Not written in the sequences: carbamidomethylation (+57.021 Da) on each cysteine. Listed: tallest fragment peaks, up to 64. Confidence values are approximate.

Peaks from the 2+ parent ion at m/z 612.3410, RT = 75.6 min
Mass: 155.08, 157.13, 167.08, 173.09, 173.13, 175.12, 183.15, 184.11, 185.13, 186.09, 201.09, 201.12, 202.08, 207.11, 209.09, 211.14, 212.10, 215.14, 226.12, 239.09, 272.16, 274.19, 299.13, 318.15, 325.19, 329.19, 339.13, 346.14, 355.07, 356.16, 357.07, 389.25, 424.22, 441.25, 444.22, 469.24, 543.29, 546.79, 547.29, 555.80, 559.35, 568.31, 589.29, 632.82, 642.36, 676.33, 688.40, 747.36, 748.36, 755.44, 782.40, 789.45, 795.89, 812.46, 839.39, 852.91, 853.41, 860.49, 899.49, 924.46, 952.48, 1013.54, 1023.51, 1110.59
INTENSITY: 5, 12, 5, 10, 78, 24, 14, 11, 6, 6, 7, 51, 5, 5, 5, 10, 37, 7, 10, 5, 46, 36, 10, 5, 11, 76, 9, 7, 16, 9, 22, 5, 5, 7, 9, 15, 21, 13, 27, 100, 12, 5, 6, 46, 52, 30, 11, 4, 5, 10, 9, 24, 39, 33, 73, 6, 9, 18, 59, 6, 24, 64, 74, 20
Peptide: IPNSGIVVDGPR 99%
Calculated mass: 1222.6670 Da; Precursor mass error: +0.4 ppm; Matched intensity: 46%; Backbone bonds with an ion: 10 of 11; Species: Aquifex aeolicus; Measured neutral mass: 1222.667 Da; Order taken from the database: G10-P11
Annotated peaks: {"555.80": "y11++", "329.19": "y3+", "1013.54": "y10+", "899.49": "y9+", "642.36": "y6+", "212.10": "internal PN", "812.46": "y8+", "547.29": "y11-NH3++", "175.12": "y1+", "543.29": "y5+", "1110.59": "y11+", "469.24": "b5+", "183.15": "a2+", "546.79": "y11-H2O++", "184.11": "internal PN-CO", "325.19": "b3+", "299.13": "internal PNS", "211.14": "b2+", "755.44": "y7+", "444.22": "y4+", "356.16": "internal PNSG", "441.25": "y9-H2O++", "568.31": "internal PNSGIV", "155.08": "internal GP", "202.08": "internal NS"}

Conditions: Sample source (organism): Aquifex aeolicus. Conditions of this sample: strain: VF5; material: cells; medium: SME mineral medium with thiosulfate under H2/CO2; time: late exponential phase; extract: total protein extract (5% SDS), S-Trap digestion. The peptides come from proteins digested with trypsin. Spectra were recorded on Q Exactive using HCD fragmentation.